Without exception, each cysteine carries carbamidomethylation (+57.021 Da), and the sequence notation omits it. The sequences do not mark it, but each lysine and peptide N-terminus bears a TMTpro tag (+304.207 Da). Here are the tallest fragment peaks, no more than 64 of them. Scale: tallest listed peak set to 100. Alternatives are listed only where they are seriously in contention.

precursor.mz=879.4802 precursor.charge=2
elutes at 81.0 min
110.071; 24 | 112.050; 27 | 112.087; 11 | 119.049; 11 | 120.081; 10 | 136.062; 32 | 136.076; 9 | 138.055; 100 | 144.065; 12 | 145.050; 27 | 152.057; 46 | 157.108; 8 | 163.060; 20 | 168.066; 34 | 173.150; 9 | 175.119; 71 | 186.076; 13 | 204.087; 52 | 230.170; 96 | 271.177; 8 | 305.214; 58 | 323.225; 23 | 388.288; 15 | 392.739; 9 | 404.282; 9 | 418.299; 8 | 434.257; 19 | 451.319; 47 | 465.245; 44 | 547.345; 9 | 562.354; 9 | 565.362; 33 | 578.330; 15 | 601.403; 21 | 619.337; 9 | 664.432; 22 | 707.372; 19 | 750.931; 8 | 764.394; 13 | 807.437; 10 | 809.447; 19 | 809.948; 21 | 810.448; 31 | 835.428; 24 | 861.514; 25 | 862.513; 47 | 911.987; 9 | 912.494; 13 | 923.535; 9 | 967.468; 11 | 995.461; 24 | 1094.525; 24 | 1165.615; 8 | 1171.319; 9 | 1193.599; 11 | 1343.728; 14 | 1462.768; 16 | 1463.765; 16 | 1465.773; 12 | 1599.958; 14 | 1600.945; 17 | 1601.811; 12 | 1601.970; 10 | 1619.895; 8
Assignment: CLEGACVVNK
ID confidence: 99%
Modified residues: only the fixed ones
Molecular formula: C62[13C]14H130N16[15N]4O22S2
Error: -0.1 ppm
Cleavages seen: 9 of 9
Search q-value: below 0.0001
Source protein: Prolow-density lipoprotein receptor-related protein 1 (LRP1, Q07954)
Residues: 4347-4356
Organism: Homo sapiens
Precursor neutral mass: 1756.946 Da
Marked peaks:
305.214: whole tag
451.319: y1
465.245: b1
565.362: y2
578.330: b2
664.432: y3
707.372: b3
764.394: b4
807.437: a5
835.428: b5
923.535: y5
967.468: a6
995.461: b6
1094.525: b7
1193.599: b8

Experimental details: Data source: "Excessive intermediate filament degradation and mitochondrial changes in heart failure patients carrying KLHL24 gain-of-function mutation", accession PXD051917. Sample origin: Homo sapiens. Protein digestion was performed with trypsin. The mass spectrometer used was Orbitrap Exploris 480, with HCD as the fragmentation method.